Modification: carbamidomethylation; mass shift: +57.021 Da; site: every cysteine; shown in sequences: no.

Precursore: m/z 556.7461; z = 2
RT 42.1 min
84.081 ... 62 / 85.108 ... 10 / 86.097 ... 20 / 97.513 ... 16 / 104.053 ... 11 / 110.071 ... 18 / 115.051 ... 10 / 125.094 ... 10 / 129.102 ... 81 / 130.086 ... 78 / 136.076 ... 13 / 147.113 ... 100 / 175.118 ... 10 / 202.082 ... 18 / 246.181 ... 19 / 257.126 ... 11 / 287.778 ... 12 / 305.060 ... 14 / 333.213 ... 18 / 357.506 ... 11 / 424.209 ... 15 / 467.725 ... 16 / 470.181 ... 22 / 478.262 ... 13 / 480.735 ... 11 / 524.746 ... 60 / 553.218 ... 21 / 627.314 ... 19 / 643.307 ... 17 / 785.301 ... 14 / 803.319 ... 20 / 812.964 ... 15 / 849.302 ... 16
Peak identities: 84.081 = immonium K-NH3 | 104.053 = immonium M | 110.071 = immonium H | 115.051 = b2 | 129.102 = y1-H2O | 130.086 = y1-NH3 | 136.076 = immonium Y | 147.113 = y1 | 202.082 = b3 | 246.181 = y2 | 333.213 = y3 | 470.181 = b5 | 478.262 = y4-H2O | 524.746 = precursor-CH4SO++ | 553.218 = b6-CH4SO | 643.307 = y5 | 803.319 = b8-CH4SO | 849.302 = b8-H2O
Best candidate: GGSMHM(ox)YSVK
Confidence in the match: 80%
Could also be: GGSM(ox)HMYSVK - 15%
The doubt is over which residue is modified.
Precursor neutral mass: 1111.478 Da

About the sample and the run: Species in the dataset: Leishmania tarentolae and Trypanosoma cruzi cruzi. Digest: trypsin. Instrument for these spectra: Q Exactive.